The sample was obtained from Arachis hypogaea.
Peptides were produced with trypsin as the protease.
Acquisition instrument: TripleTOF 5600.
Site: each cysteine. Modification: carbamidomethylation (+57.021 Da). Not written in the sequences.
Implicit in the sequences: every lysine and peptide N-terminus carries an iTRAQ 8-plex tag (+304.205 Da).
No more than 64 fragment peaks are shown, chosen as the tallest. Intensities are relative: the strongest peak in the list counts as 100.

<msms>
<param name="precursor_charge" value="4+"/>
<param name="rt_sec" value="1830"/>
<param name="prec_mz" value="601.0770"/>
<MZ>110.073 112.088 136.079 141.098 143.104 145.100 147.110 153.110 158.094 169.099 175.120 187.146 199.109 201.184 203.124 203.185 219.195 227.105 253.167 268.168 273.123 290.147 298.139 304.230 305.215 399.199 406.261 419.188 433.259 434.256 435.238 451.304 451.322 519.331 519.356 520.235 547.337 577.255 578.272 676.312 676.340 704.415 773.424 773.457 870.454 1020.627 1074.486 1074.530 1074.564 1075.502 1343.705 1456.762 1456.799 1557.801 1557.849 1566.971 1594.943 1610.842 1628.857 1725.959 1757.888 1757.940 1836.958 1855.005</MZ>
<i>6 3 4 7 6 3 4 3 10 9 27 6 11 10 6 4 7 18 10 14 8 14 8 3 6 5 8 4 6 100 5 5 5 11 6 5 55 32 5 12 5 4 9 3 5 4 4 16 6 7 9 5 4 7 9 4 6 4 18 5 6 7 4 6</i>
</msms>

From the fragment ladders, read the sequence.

The neutral mass of the precursor (m/z 601.0770, 4+) is 2400.279 Da.

We read the y series from the C-terminus, starting from water plus a proton (19.018):
y1 175.120: +156.102 = R
y2 290.147: +115.027 = D
y3 419.188: +129.041 = E
y4 520.235: +101.047 = T
y5 577.255: +57.020 = G
y? 1074.530: +497.275 = a gap of unknown composition
y? 1343.705: +269.175 = maybe L/I + R; order not shown
y? 1456.799: +113.094 = L/I
y? 1557.849: +101.050 = T
y? 1757.940: +200.091 = maybe A + E; order not shown
y? 1855.005: +97.065 = P
Last y ion to whole peptide (MH+): 546.28 = a gap of unknown composition

Series: b; read from: N-terminus; start: a proton (1.007):
b1 434.256: +433.249 = E with the terminal +304.21
b2 547.337: +113.081 = L/I
b4 773.424: +226.087 = maybe E + P; order not shown
b? 1594.943: +821.519 = a gap of unknown composition

Between the cleavages of b 773.424 and y 1757.940, by the precursor mass: 129.07 = E
Between the cleavages of b 773.424 and y 1557.849, by the precursor mass: 71.02 = A
Between the cleavages of b 1594.943 and y 1074.530, by the precursor mass: 267.18 = a gap of unknown composition
Between the cleavages of b 1594.943 and y 577.255, by the precursor mass: 230.10 = maybe E + T, or M + V; order not shown

What the steps support is ELPEATL{269.175}{267.18}{230.10}GTEDR; they leave the rest open. L stands for leucine or isoleucine, which have the same mass.

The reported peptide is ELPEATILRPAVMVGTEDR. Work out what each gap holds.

- LR: calculated 269.185, observed 269.175
- PAV: calculated 267.158, observed 267.18
- MV: calculated 230.109, observed 230.10
Total: 2400.299 Da calculated, 2400.279 Da from the precursor.

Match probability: 99%
Labelled peaks:
immonium R-NH3	112.088
y1-NH3+	158.094
y1+	175.120
y2-NH3+	273.123
y2+	290.147
internal PEA	298.139
whole tag	305.215
a1+	406.261
y3+	419.188
b1+	434.256
y4+	520.235
b2+	547.337
y5+	577.255
b10-NH3++	704.415
b4+	773.424
y16-H2O++	870.454
y10+	1074.530
y12+	1343.705
y13+	1456.799
y14+	1557.849
b12+	1594.943
y15-H2O+	1610.842
y15+	1628.857
b13+	1725.959
y16+	1757.940
y17-H2O+	1836.958
y17+	1855.005